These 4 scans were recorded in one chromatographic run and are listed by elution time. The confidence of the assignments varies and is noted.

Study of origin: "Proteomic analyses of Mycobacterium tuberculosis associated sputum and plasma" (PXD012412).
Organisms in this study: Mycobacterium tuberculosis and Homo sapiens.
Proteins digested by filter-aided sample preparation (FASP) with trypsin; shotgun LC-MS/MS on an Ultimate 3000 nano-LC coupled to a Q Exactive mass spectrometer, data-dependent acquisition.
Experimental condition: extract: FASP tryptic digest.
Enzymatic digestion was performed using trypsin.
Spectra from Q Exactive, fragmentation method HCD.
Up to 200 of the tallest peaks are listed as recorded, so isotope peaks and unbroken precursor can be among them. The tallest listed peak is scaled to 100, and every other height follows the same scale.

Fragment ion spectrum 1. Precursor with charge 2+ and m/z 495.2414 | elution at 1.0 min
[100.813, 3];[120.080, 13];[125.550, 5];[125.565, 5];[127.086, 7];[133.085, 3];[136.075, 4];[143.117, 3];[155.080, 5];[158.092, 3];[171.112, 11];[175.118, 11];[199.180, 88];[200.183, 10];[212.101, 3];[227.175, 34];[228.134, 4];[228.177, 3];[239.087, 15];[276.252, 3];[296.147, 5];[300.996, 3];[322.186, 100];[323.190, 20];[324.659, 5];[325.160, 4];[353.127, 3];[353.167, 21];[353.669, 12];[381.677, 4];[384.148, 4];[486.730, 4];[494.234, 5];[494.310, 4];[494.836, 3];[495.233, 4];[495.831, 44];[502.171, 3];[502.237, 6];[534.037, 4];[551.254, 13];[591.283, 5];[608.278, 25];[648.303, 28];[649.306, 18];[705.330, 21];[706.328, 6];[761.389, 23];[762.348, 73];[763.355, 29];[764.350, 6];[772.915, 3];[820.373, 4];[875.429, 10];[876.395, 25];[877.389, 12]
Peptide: NLPNGD[+57.0215]FR
Assignment confidence: 0.70
Assigned peaks: y2 = 322.186 | y6 = 762.348 | y6 isotope = 763.355 | y2 isotope = 323.190 | y4 = 551.254 | immonium F = 120.080 | y1 = 175.118 | y7 = 875.429 | b2 = 228.134 | y6++ = 381.677 | precursor-NH3++ = 486.730 | y1-NH3 = 158.092

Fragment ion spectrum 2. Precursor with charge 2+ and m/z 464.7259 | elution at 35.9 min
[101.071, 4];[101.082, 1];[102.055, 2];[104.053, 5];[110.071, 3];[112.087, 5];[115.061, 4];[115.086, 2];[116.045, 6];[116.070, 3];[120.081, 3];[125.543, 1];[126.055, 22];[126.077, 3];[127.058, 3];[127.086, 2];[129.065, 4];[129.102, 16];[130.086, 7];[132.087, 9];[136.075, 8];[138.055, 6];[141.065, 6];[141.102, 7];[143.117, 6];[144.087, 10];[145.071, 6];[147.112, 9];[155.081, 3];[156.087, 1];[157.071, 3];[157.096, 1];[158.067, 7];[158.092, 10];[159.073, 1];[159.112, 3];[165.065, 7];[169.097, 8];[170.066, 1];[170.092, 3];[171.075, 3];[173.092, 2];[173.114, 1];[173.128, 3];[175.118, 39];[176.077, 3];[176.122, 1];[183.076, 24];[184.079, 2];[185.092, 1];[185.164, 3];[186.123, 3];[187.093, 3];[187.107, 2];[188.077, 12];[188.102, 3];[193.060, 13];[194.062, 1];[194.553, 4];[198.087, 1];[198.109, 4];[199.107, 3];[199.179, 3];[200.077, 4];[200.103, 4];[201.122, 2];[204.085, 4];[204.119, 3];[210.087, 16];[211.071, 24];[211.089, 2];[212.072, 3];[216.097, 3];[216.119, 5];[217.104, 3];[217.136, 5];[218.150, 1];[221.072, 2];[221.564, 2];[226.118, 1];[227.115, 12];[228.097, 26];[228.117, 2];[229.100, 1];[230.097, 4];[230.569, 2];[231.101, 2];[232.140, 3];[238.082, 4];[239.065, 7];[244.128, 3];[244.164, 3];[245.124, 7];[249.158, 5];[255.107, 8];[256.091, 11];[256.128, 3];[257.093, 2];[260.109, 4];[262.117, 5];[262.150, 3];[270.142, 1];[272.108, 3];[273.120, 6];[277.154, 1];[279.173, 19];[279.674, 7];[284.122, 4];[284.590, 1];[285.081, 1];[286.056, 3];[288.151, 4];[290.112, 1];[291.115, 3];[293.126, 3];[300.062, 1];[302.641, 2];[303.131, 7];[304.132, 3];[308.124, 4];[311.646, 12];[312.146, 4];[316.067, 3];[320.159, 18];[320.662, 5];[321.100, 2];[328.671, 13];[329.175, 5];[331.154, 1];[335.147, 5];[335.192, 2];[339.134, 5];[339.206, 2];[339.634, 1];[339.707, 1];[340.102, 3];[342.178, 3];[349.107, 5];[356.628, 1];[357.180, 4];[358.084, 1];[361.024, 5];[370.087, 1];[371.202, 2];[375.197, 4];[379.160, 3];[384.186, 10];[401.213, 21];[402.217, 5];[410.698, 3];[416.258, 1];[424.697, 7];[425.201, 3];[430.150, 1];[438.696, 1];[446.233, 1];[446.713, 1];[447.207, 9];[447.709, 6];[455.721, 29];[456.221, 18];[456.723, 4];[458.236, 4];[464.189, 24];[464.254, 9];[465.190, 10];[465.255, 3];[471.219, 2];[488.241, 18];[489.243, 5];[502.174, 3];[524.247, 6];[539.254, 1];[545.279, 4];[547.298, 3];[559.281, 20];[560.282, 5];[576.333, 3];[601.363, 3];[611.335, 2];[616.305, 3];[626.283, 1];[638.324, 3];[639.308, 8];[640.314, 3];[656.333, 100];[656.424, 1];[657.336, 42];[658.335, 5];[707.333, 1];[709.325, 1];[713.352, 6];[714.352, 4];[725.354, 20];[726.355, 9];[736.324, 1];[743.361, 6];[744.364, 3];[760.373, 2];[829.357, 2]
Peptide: no peptide assigned

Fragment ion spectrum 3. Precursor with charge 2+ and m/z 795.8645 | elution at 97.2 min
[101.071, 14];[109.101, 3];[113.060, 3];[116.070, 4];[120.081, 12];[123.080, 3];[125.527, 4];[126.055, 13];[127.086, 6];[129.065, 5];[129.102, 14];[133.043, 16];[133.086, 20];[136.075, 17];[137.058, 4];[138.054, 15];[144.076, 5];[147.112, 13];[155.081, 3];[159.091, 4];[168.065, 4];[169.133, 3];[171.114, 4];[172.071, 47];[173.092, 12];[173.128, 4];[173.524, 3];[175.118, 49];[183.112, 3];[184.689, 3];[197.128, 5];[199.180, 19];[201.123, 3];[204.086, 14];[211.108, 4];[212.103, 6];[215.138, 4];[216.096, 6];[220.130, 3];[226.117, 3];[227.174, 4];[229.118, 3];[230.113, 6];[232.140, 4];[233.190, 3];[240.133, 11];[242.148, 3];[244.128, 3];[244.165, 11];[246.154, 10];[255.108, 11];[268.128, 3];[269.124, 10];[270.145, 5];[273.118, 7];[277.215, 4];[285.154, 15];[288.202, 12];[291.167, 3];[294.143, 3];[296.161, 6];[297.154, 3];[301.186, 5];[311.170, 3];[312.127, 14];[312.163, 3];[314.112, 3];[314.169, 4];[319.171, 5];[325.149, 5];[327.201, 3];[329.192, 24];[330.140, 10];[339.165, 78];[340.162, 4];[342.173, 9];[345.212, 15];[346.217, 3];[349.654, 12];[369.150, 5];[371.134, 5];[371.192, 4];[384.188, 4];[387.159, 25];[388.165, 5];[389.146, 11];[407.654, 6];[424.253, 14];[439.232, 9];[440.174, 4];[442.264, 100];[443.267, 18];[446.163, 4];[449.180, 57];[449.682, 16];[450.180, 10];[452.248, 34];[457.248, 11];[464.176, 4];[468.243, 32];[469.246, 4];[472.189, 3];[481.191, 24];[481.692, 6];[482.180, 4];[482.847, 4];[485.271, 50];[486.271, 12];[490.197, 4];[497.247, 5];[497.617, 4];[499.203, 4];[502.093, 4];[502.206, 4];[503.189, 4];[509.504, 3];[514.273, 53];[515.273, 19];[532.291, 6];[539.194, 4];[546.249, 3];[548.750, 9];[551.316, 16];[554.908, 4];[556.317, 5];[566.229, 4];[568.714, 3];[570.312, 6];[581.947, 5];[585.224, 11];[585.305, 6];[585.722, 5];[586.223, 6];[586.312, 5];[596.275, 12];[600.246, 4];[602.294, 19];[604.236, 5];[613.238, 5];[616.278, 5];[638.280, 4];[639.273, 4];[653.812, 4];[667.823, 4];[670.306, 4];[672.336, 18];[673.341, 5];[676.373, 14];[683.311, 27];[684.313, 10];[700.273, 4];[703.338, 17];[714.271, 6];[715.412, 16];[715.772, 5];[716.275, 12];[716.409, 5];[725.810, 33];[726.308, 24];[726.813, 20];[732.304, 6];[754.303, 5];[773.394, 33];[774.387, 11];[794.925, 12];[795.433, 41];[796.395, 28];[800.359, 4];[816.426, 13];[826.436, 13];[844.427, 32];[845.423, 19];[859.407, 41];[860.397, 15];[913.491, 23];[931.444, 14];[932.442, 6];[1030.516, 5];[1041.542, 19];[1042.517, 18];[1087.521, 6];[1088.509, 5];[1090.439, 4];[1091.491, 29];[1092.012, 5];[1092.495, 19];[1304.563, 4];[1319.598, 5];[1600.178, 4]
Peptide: [+43.0058]-GATGGLC[+57.0215]DLTC[+57.0215]PPTK
Assignment confidence: 0.85
Assigned peaks: y4 = 442.264 | b2 = 172.071 | y9 = 1091.491 | b5 = 387.159 | y5 = 602.294 | y9 isotope = 1092.495 | y4 isotope = 443.267 | y6 = 703.338 | immonium C(cam) = 133.043 | y3 = 345.212 | y1-H2O = 129.102 | y8 = 931.444 | b4-H2O = 312.127 | y4-H2O = 424.253 | y7 = 816.426 | y1 = 147.112 | b3-H2O = 255.108 | internal LC[+57.0215]D = 389.146 | b4 = 330.140 | b3 = 273.118 | internal TGG = 216.096 | internal PPT = 296.161 | internal ATG = 230.113 | internal ATG-H2O = 212.103 | y8 isotope = 932.442 | a2 = 144.076 | internal GGLC[+57.0215] = 388.165 | b5-H2O = 369.150 | internal C[+57.0215]DLT = 490.197 | y9++ = 546.249 | y3 isotope = 346.217 | y3-H2O = 327.201

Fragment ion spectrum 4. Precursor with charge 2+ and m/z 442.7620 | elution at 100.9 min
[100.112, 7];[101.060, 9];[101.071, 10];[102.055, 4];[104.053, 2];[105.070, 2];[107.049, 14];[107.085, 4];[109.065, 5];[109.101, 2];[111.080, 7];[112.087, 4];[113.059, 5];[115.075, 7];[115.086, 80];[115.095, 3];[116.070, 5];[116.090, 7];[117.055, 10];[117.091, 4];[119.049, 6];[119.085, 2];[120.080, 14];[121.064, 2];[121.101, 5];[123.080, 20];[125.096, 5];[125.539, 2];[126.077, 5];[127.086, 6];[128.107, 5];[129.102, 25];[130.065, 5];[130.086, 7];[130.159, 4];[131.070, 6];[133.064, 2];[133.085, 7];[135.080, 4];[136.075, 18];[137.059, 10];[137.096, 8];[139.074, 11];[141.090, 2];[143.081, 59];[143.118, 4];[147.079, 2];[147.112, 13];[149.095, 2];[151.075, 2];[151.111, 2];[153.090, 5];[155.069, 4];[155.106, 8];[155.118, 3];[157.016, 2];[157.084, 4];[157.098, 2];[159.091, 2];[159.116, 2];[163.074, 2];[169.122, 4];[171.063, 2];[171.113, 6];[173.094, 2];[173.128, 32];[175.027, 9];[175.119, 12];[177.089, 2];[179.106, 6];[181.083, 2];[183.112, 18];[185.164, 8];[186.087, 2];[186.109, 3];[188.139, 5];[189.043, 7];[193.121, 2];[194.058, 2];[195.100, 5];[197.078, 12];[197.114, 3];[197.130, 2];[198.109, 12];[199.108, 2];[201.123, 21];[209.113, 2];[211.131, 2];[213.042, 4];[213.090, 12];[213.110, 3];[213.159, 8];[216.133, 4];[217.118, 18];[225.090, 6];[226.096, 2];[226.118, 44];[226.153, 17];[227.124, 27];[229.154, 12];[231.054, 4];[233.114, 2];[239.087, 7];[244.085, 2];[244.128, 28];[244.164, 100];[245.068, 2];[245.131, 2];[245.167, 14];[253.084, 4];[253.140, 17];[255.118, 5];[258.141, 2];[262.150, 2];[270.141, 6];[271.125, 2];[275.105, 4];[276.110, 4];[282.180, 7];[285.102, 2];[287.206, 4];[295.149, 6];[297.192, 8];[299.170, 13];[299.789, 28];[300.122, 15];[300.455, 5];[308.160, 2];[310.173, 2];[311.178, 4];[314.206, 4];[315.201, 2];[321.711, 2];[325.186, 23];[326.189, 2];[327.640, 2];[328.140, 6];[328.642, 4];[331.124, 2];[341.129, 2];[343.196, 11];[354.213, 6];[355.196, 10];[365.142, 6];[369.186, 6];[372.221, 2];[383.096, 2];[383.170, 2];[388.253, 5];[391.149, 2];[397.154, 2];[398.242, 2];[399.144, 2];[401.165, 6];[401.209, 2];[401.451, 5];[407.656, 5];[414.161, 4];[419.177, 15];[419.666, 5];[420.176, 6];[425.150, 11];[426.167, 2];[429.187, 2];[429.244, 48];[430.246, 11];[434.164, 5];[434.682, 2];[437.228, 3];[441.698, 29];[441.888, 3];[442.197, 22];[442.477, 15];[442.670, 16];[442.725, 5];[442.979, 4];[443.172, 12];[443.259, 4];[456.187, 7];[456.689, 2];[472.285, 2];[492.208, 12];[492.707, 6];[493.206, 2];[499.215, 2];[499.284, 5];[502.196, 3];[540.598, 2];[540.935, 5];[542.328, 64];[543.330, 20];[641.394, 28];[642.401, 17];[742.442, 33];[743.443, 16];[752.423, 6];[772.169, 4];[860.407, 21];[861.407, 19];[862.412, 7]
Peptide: [+43.0058]-VTVLGQPK
Assignment confidence: 0.90
Assigned peaks: y2 = 244.164 | a1 = 115.086 | y5 = 542.328 | b1 = 143.081 | y4 = 429.244 | b2-H2O = 226.118 | y7 = 742.442 | internal TV-CO = 173.128 | y6 = 641.394 | b2 = 244.128 | y1-H2O = 129.102 | b3-H2O = 325.186 | internal TV = 201.123 | y5 isotope = 543.330 | internal TV-H2O = 183.112 | y6 isotope = 642.401 | y2-H2O = 226.153 | y7 isotope = 743.443 | y2 isotope = 245.167 | y1 = 147.112 | internal LGQ = 299.170 | b3 = 343.196 | y4 isotope = 430.246 | y3-NH3 = 355.196 | immonium Q = 101.071 | internal VL = 213.159 | internal VL-CO = 185.164 | y1-NH3 = 130.086 | a1 isotope = 116.090 | internal LG = 171.113 | y3-H2O = 354.213 | internal TVL = 314.206 | internal LG-CO = 143.118 | a2 = 216.133 | internal GQ = 186.087 | b2 isotope = 245.131 | y3 = 372.221 | b3-H2O isotope = 326.189 | a3 = 315.201